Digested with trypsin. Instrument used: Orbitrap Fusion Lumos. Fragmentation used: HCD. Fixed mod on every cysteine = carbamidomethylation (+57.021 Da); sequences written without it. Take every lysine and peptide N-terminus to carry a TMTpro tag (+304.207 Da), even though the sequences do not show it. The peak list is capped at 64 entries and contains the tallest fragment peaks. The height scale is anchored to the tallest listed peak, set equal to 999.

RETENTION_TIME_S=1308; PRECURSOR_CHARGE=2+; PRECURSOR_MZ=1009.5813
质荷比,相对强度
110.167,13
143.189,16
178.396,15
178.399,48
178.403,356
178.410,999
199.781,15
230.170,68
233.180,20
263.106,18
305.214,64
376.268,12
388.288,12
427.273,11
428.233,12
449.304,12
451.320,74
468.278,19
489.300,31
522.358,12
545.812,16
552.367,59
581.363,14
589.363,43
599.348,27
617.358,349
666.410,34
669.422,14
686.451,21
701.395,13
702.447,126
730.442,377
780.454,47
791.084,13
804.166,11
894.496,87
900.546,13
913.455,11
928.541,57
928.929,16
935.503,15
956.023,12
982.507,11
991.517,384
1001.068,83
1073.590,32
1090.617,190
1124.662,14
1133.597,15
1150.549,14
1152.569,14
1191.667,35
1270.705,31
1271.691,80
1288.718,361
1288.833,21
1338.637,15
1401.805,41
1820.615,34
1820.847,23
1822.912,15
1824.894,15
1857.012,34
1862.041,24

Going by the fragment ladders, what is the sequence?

Given a precursor m/z of 1009.5813 and a charge of 2+, the neutral mass equals 2017.148 Da.

Here is the y series, read from the C-terminus and starting from water plus a proton (19.018):
y1 451.320: +432.302 = K(+304.21)
y2 552.367: +101.047 = T
y3 666.410: +114.043 = N
y4 780.454: +114.044 = N
y5 894.496: +114.042 = N
y7 1090.617: +196.121 = possibly P + V (order not shown)
y8 1191.667: +101.050 = T
y9 1288.718: +97.051 = P
y10 1401.805: +113.087 = L/I
Last y ion to whole peptide (MH+): 616.35 = a gap, left open

The b series is read from the N-terminus and starts from a proton (1.007):
b2 489.300: +488.293 = possibly P + S, after taking off the terminal +304.21 (order not shown)
b3 617.358: +128.058 = Q
b4 730.442: +113.084 = L/I
b6 928.541: +198.099 = possibly P + T (order not shown)
b8 1124.662: +196.121 = possibly P + V (order not shown)

Putting the steps together: {488.293}QLPT{196.121}NNNTK. This is not a full sequence. Any L could be I.

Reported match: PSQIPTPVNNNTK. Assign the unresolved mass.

The gap of 488.293 is [+304.2071]-PS, calculated 488.292.
The gap of 196.121 is PV, calculated 196.121.
Peptide mass: 2017.145 Da (calculated).

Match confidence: 99%
Peaks accounted for:
intact tag	305.214
y1	451.320
b2	489.300
y7++	545.812
y2	552.367
a3	589.363
b3-H2O	599.348
b3	617.358
y3	666.410
a4	702.447
b4	730.442
y4	780.454
y5	894.496
a6	900.546
b6	928.541
precursor-NH3++	1001.068
y7-NH3	1073.590
y7	1090.617
b8	1124.662
y8	1191.667
y9-H2O	1270.705
y9-NH3	1271.691
y9	1288.718
y10	1401.805